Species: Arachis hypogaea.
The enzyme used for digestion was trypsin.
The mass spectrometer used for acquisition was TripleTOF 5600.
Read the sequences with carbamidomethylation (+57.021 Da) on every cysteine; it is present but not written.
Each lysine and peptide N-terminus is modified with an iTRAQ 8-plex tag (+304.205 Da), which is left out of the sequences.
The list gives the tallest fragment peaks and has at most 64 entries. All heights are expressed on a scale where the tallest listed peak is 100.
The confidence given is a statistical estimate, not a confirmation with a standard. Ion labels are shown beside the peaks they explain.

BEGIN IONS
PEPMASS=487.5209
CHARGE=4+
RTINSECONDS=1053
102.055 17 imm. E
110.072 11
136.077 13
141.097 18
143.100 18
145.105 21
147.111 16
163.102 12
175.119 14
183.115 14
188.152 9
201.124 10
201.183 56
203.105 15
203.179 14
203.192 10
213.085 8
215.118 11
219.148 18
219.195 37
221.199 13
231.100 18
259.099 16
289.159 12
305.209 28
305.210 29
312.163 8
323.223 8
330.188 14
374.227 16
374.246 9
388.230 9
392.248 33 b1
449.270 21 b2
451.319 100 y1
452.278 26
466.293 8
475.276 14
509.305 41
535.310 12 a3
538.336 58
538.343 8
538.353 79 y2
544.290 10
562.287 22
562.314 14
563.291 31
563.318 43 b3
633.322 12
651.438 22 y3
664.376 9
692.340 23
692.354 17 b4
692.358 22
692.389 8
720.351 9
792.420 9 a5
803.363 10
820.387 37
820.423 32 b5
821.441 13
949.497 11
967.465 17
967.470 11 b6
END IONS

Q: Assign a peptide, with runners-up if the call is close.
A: SGNEQFVTELSK 99%

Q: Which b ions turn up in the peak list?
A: b1, b2, b3, b4, b5 and b6.